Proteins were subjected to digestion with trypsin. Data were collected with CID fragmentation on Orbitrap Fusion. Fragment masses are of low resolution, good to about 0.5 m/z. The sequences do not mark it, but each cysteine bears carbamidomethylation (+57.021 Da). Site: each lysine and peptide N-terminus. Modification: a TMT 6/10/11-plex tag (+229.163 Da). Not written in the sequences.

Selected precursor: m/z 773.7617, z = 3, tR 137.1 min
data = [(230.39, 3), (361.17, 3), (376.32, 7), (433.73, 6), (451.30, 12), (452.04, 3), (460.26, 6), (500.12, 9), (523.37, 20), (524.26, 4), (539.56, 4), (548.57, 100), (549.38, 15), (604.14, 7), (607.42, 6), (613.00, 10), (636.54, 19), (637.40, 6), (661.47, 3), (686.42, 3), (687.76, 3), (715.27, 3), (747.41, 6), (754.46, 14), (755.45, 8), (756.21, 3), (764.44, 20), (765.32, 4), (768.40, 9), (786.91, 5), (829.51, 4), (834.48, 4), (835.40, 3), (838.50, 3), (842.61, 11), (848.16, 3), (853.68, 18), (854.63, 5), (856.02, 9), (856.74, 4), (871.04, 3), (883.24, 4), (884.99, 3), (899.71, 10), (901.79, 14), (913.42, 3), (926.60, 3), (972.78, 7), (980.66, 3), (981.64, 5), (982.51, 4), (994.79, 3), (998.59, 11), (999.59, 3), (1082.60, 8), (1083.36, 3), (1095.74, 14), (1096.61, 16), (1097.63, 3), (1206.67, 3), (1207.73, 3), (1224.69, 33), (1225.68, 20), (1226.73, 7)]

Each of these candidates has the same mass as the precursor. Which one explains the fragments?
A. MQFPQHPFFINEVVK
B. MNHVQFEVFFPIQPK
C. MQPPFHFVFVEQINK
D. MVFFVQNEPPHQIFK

Answer D: MVFFVQNEPPHQIFK. Ion matches (b and y): 13 for A, 6 for B, 4 for C and 21 for D.

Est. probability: 99%
Assigned peaks: 376.32: y1, 523.37: y2, 636.54: y3, 764.44: y4, 901.79: y5, 451.30: y5++, 998.59: y6, 500.12: y6++, 361.17: b1, 460.26: b2, 607.42: b3, 754.46: b4, 853.68: b5, 842.61: b12++, 972.78: b14++, 548.57: y7++ or b7++, 613.00: y8++ or b8++, 1095.74: y7 or b7, 1224.69: y8 or b8, 524.26: y2 isotope, 637.40: y3 isotope, 755.45: b4 isotope, 765.32: y4 isotope, 854.63: b5 isotope, 999.59: y6 isotope